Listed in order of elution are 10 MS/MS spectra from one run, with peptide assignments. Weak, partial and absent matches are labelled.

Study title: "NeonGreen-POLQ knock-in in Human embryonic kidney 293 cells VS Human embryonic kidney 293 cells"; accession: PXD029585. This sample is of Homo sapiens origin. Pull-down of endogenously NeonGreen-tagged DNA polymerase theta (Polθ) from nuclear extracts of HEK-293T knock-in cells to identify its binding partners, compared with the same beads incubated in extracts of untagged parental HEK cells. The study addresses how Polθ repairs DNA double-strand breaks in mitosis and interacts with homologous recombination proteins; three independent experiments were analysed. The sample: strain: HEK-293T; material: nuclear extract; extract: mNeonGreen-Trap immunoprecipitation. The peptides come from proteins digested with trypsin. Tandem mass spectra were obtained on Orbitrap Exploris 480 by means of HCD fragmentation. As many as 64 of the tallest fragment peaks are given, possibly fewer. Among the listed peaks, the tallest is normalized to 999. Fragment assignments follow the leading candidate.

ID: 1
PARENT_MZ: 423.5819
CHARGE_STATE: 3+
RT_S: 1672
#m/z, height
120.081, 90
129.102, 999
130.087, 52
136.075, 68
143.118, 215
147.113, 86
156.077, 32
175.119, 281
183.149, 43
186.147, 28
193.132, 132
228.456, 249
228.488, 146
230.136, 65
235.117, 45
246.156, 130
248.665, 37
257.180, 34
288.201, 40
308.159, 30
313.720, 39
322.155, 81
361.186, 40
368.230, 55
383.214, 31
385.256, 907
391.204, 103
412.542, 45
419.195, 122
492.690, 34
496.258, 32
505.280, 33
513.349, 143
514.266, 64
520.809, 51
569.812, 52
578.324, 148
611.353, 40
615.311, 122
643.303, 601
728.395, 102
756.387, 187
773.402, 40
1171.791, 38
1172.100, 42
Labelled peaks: y1 (175.119), y3^2 (193.132), y4-NH3^2 (248.665), y4^2 (257.180), y2 (288.201), y5^2 (313.720), b5^2 (322.155), y3-NH3 (368.230), y3 (385.256), b4-H2O (496.258), y4 (513.349), b4 (514.266), y8^2 (520.809), y9-NH3^2 (569.812), y9^2 (578.324), a5 (615.311), b5 (643.303), a6 (728.395), b6 (756.387)
What it could be:
1) LDREEIKPIR [99%]
Error: -0.8 ppm | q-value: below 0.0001 | Protein: Carnitine O-palmitoyltransferase 1, liver isoform (CPT1A, P50416) | Order not fixed by the main ion series: R3-E4

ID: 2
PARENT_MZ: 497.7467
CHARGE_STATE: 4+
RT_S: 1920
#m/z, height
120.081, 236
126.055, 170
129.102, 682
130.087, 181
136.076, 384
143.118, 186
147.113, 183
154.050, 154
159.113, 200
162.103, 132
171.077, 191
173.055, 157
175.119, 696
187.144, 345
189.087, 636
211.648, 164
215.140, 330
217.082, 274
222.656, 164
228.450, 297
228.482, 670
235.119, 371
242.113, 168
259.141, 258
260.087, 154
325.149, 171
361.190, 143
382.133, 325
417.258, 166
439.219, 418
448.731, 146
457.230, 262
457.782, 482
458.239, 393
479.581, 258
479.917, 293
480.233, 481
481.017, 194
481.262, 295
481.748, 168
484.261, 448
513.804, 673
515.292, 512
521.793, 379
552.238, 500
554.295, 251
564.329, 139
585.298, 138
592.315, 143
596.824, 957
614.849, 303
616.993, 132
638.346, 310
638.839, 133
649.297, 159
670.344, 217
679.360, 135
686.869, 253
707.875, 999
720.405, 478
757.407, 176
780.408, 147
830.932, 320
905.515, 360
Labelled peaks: Imm-Y (136.076), a2 (143.118), y1 (175.119), b6^2 (325.149), internal HED (382.133), y3 (417.258), y7^2 (457.782), y11^3 (479.581), y11^3+i (479.917), prec-CH4SO^4 (481.748), y8^2 (515.292), b5 (552.238), y9^2 (596.824), y10-CH4SO^2 (638.346), b6 (649.297), y10^2 (670.344)
What it could be:
1) VAHEDPM[Oxidation]YDIIRDNKR [90%]
Error: -0.2 ppm | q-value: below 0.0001 | Protein: Retinitis pigmentosa 9 protein (RP9, Q8TA86) | Order not fixed by the main ion series: V1-D5, I10-D13, N14-K15

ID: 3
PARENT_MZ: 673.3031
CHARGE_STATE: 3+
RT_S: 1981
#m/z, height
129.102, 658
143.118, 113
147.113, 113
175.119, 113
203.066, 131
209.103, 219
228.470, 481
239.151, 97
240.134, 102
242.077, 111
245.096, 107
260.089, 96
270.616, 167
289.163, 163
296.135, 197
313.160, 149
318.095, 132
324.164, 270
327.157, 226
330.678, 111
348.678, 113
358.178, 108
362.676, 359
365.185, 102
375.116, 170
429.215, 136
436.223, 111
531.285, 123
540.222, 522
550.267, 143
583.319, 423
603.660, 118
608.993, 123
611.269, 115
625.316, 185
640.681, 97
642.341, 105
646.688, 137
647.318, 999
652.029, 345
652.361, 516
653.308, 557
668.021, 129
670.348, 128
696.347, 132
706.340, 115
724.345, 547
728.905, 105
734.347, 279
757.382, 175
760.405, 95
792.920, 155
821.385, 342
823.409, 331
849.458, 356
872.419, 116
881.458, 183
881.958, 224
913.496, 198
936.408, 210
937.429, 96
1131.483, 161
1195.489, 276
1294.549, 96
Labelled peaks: y1-H2O (129.102), y1 (147.113), internal SD (203.066), b2 (209.103), internal GSD-H2O (242.077), internal PM[Oxidation] (245.096), internal GSD (260.089), b5^2 (270.616), b3 (296.135), internal SDD (318.095), y6^2 (324.164), b6^2 (327.157), internal PM[Oxidation]I (358.178), b7^2 (362.676), y3 (365.185), internal GSDD (375.116), internal PM[Oxidation]IA (429.215), y4 (436.223), b5 (540.222), y5 (550.267), y6-CH4SO (583.319), a6 (625.316), y6 (647.318), b6 (653.308), y7-CH4SO (670.348), a7 (696.347), b7-H2O (706.340), b7 (724.345), y7 (734.347), y8-CH4SO (757.382), y8 (821.385), b8 (823.409), y9 (936.408), y12 (1195.489), y13 (1294.549)
What it could be:
1) AHSPM[Oxidation]IAVGSDDSSPNAM[Oxidation]AK [99%]
Error: -0.3 ppm | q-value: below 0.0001 | Protein: Nucleoporin SEH1 (SEH1L, Q96EE3) | Order not fixed by the main ion series: A1-H2, P4-M5, G9-D11, M18-A19

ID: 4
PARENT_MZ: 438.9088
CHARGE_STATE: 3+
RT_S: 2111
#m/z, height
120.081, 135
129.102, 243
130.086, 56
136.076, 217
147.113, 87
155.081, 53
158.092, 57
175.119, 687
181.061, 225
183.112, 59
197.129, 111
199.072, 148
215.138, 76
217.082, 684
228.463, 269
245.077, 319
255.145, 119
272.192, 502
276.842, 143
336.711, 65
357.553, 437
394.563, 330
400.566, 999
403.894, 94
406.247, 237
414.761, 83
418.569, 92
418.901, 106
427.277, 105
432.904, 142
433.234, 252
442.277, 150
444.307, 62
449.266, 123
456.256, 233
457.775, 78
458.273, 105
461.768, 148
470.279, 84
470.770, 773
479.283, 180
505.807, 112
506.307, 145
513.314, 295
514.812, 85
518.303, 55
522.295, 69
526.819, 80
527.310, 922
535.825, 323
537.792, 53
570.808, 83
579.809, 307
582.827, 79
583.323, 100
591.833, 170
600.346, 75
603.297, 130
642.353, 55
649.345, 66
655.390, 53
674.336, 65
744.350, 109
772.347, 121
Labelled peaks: y1-NH3 (158.092), y1 (175.119), a2 (217.082), b2 (245.077), y4^2 (272.192), y5^2 (336.711), y8^3 (357.553), y9^3 (400.566), y6-NH3^2 (406.247), y6^2 (414.761), y3-NH3 (427.277), prec-H2O^3 (432.904), prec-NH3^3 (433.234), y3 (444.307), y7-H2O^2 (470.279), y7-NH3^2 (470.770), y7^2 (479.283), y8-H2O^2 (526.819), y8-NH3^2 (527.310), y8^2 (535.825), b9^2 (570.808), y9-NH3^2 (591.833), y9^2 (600.346), y5-NH3 (655.390), a6 (744.350), b6 (772.347)
What it could be:
1) DEIEREVLRR [99%]
Error: -0.4 ppm | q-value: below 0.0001 | Protein: Arginine and glutamate-rich protein 1 (ARGLU1, Q9NWB6) | Order not fixed by the main ion series: L8-R9

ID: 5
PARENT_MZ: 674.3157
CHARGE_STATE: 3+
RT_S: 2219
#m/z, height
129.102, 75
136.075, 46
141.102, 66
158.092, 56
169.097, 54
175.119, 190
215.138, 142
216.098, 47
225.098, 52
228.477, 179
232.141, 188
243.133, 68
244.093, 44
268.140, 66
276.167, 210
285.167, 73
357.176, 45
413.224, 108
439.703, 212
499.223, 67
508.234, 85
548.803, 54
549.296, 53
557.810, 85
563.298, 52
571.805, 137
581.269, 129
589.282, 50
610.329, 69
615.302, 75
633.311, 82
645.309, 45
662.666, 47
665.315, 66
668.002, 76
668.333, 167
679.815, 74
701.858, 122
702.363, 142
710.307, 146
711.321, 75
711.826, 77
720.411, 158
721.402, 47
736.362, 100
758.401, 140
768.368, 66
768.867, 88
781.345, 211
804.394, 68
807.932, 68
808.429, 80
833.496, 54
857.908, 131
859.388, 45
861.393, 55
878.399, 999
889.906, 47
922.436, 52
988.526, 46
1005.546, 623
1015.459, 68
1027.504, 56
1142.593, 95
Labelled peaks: y1-NH3 (158.092), y1 (175.119), a2 (215.138), b2 (243.133), y2 (276.167), b3 (357.176), b6-NH3 (711.321), y13^2 (711.826), y14-CH4SO^2 (736.362), y14^2 (768.368), y14^2+i (768.867), y16-CH4SO^2 (857.908), y16^2 (889.906)
What it could be:
1) LENELEM[Oxidation]AQQSAGGRDTR [90%]
Error: -1.3 ppm | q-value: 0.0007 | Protein: Centrosomal protein of 290 kDa (CEP290, O15078) | Order not fixed by the main ion series: L1-E2, E6-D16

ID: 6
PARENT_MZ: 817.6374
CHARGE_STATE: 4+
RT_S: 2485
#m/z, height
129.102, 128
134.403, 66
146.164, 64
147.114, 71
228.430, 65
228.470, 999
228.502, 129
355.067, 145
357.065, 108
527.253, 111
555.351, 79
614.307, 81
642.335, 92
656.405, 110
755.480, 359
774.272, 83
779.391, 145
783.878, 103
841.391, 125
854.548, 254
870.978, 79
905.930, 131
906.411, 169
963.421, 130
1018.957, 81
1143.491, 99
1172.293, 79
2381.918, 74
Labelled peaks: y9^2 (527.253), b5 (555.351), y6 (642.335), b6 (656.405), b7 (755.480), y7 (779.391), y14^2 (783.878), y15^2 (841.391), b8 (854.548), y16^2 (905.930), y17^2 (963.421), y18-H2O^2 (1018.957)
What it could be:
1) LVRSVTVVEDDEDEDGDDLLHHHHVSGSR [90%]
Error: +0.5 ppm | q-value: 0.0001 | Protein: Isoform C of Prelamin-A/C (LMNA, P02545-2) | Order not fixed by the main ion series: L1-V5, E9-E12, G16-L20, H24-R29

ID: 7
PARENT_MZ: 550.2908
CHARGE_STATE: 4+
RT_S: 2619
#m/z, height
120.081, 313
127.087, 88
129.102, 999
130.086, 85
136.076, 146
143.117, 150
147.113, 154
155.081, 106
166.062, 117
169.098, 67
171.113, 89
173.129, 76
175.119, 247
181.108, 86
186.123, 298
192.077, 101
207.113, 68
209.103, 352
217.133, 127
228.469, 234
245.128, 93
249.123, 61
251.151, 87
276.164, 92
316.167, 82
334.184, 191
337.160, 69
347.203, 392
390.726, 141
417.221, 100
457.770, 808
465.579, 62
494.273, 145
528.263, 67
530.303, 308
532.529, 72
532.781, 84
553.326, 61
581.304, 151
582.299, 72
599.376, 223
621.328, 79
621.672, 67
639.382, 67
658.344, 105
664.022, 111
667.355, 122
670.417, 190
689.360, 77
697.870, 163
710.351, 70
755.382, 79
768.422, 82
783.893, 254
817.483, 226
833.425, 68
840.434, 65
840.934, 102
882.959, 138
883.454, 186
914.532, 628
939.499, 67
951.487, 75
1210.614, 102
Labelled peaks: y1 (175.119), a2 (181.108), b2 (209.103), y5^2 (334.184), b3 (337.160), y6^2 (390.726), y3 (417.221), y4 (530.303), y18^4 (532.529), y18^4+i (532.781), y16^3 (621.328), y17^3 (664.022), y5 (667.355), b16-NH3^2 (882.959), b16-NH3^2+i (883.454)
What it could be:
1) AHQALPRDSVVEDLHLQNR [90%]
Error: -0.5 ppm | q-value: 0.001 | Protein: Centrosomal protein of 290 kDa (CEP290, O15078) | Order not fixed by the main ion series: A4-D13, Q17-N18

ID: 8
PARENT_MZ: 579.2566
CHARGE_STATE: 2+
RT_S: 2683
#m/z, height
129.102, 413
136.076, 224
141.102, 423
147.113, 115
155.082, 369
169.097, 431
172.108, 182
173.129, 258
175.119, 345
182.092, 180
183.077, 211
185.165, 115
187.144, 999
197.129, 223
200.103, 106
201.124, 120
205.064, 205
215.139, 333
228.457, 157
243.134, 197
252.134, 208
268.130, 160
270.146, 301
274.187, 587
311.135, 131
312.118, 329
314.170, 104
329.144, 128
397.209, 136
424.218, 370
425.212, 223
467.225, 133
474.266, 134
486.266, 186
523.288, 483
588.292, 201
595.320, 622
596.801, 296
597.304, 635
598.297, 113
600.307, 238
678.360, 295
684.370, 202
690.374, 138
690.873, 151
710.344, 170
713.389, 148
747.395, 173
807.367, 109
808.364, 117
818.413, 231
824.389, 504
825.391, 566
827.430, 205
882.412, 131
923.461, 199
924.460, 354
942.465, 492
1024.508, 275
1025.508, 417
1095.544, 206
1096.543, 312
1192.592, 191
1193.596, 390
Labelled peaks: y1 (175.119), b2 (205.064), y4 (474.266), y6 (678.360), y7-NH3 (808.364), y8-CH4SO (818.413), y7 (825.391), y8 (882.412)
What it could be:
1) M[Oxidation]GAGM[Oxidation]GFGLER [90%]
Error: -1.6 ppm | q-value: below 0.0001 | Protein: Heterogeneous nuclear ribonucleoprotein M (HNRNPM, P52272) | Order not fixed by the main ion series: M1-G2, G6-F7, G8-E10
Probable second peptide in the scan: TLDNLNPDVR/2 at m/z 578.80, with b2 (215.139), y2 (274.187), y4 (486.266), y5 (600.307), y6 (713.389), y7 (827.430), y8 (942.465)

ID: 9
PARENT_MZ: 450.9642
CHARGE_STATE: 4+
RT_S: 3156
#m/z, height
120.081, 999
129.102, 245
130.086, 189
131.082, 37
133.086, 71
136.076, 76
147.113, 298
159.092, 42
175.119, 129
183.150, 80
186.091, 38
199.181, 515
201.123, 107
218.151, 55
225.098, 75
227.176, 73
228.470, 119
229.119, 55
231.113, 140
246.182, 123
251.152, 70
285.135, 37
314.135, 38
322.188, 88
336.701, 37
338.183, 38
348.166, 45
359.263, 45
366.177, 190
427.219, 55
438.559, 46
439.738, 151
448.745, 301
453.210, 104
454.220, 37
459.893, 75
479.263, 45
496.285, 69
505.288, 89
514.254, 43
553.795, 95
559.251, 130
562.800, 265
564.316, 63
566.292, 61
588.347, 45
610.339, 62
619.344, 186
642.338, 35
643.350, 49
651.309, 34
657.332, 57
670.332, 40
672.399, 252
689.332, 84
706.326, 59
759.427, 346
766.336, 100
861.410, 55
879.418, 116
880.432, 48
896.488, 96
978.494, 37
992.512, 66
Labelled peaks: Imm-F (120.081), y1-H2O (129.102), y1-NH3 (130.086), y1 (147.113), y11^3 (459.893), y5-CH4SO (642.338), y11-CH4SO^2 (657.332), y11^2 (689.332), y5 (706.326)
What it could be:
1) EFFSERADLFM[Oxidation]HQK [60%]
2) something unlisted [40%]

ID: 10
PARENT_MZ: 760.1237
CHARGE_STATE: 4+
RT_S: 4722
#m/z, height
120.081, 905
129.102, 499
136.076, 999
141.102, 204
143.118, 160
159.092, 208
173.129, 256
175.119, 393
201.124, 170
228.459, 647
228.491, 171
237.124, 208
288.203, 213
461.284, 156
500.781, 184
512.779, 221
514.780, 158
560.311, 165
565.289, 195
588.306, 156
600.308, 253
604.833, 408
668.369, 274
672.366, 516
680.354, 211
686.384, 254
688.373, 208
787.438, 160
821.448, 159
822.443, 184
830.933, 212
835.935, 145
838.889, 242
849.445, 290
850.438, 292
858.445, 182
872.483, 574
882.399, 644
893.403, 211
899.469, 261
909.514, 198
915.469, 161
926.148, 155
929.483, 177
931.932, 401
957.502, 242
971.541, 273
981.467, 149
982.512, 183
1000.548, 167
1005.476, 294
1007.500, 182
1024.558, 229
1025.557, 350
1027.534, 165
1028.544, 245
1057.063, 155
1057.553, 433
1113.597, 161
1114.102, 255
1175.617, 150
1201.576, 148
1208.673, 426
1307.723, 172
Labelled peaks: Imm-F (120.081), y1-H2O (129.102), b9^2 (514.780), b10^2 (588.306), b12-H2O^2 (672.366), y15^2 (838.889), y16^2 (882.399), y8 (893.403), b8 (915.469), y17^2 (931.932), a9 (1000.548), y18^2 (1005.476), b18-H2O^2 (1007.500), b9 (1028.544), b10 (1175.617)
What it could be:
1) KRNLNDSSLFVSAEEFGHLLDENMGSK [60%]
2) something unlisted [40%]